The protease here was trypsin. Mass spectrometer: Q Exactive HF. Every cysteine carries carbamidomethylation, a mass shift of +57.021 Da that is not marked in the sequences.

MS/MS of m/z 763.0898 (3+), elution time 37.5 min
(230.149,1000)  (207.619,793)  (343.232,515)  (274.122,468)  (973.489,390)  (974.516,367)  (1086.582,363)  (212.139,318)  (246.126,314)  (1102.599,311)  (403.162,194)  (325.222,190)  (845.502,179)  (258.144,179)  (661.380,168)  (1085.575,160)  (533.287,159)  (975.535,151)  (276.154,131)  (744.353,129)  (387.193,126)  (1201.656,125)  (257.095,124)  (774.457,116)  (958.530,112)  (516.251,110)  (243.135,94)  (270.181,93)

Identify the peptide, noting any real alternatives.
  TKICLELDIVQEAIKKEEK (very high)

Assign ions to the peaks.
  276.15 y2
  533.29 y4
  661.38 y5
  774.46 y6
  845.50 y7
  1102.60 y9
  1201.66 y10
  230.15 b2
  343.23 b3
  973.49 b8
  1086.58 b9
  258.14 y2-H2O
  387.19 y3-H2O
  516.25 y4-NH3
  1085.58 y9-NH3
  212.14 b2-H2O
  325.22 b3-H2O
  243.14 b4-H2O 2+
  246.13 int. IC-CO
  274.12 int. IC
  403.16 int. CLE

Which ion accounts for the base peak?
Ion: b2. m/z: 230.149. Corresponds to the first 2 residues (TK), charge 1+.

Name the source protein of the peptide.
SLPTX10 (A0A646QD99, Hemiscolopendra marginata), residues 83 to 101.

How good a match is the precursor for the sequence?
-1.3 ppm, based on a calculated m/z of 763.0908.